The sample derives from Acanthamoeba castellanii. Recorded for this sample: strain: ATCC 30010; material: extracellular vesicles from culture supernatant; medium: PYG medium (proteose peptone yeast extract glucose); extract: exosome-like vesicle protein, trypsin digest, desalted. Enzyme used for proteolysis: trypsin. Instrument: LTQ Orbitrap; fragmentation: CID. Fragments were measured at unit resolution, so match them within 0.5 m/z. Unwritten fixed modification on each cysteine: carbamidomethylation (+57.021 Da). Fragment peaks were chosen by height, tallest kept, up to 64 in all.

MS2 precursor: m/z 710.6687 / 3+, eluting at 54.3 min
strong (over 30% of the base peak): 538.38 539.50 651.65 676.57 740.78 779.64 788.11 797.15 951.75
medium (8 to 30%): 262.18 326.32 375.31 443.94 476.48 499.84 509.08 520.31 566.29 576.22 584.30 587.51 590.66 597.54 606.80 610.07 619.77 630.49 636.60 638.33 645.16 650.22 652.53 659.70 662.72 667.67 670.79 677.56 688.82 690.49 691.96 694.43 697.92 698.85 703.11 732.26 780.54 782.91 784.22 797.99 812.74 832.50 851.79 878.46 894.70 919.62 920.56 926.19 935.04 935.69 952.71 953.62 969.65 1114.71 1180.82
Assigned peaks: 262.18 is y2+; 375.31 is y3+; 476.48 is y9++; 509.08 is b9++; 538.38 is y4+; 590.66 is b10++; 606.80 is y11++; 610.07 is b11-H2O++; 650.22 is y12++; 651.65 is y5+; 652.53 is y5+ M+1; 667.67 is b12-H2O++; 676.57 is b12++; 703.11 is b13-H2O++; 740.78 is b14++; 779.64 is y7+; 780.54 is y7+ M+1; 788.11 is b15-H2O++; 797.15 is b15++; 832.50 is b7+; 878.46 is b16++; 894.70 is y8+; 919.62 is b8+; 935.04 is b17++; 951.75 is y9+; 952.71 is y9+ M+1; 1114.71 is y10+
Match: FGLHDFDSPYGDAGLYLSR 0.99
Modifications: none; Calculated mass: 2128.9854 Da; Error: -0.5 ppm; Bonds covered: 10 of 18; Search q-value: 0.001; Species: Acanthamoeba castellanii; Precursor neutral mass: 2128.984 Da; Peptide ends: one end was not made by the enzyme; Order not shown by the fragments: F1-D7, A13-G14, S18-R19